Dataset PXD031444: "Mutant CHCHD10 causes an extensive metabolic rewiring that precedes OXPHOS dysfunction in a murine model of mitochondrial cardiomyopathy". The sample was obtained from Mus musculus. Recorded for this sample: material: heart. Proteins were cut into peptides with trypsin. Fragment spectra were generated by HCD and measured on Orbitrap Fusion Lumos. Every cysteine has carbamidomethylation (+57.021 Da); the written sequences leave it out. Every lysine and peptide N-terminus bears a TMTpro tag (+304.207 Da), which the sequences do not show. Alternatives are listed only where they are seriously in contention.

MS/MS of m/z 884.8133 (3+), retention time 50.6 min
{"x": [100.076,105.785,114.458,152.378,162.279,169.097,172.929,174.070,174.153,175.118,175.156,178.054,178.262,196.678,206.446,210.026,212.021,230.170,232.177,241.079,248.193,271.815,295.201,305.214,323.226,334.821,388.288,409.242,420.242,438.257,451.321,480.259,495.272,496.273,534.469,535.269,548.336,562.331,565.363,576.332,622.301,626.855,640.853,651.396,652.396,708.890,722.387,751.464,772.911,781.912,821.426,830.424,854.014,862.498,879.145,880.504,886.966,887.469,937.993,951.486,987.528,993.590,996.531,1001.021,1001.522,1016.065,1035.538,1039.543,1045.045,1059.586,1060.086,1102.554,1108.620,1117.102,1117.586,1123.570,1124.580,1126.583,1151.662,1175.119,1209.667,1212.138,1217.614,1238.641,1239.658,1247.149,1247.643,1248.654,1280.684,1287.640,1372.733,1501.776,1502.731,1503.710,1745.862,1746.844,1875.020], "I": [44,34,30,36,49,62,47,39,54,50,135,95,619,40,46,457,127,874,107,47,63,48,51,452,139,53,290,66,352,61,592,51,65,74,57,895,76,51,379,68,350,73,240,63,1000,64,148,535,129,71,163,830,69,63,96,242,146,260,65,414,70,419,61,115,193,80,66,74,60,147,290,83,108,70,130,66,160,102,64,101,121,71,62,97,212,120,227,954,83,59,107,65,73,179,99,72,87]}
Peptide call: DDSPKEYTDLEVSNK
Estimated confidence: 0.99
Mods: only the fixed ones | Calculated mass: 2651.4112 Da | Matched intensity: 53% | Bond coverage: 13 of 14 | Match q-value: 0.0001 | From protein: Reticulon-4 (Rtn4, Q99P72) | Measured neutral mass: 2651.418 Da | Order taken from the database: P4-K5
Annotation: 451.321 -> y1+; 565.363 -> y2+; 652.396 -> y3+; 751.464 -> y4+; 880.504 -> y5+; 993.590 -> y6+; 1108.620 -> y7+; 1209.667 -> y8+; 1372.733 -> y9+; 1501.776 -> y10+; 1016.065 -> y12++; 1059.586 -> y13++; 1117.102 -> y14++; 420.242 -> b1+; 535.269 -> b2+; 622.301 -> b3+; 1151.662 -> b5+; 576.332 -> b5++; 640.853 -> b6++; 722.387 -> b7++; 772.911 -> b8++; 830.424 -> b9++; 886.966 -> b10++; 951.486 -> b11++; 1001.021 -> b12++; 548.336 -> y2-NH3+; 862.498 -> y5-H2O+; 1035.538 -> b13-H2O++; 879.145 -> precursor-NH3+++; 305.214 -> whole tag; 887.469 -> b10++ isotope; 1001.522 -> b12++ isotope; 1060.086 -> y13++ isotope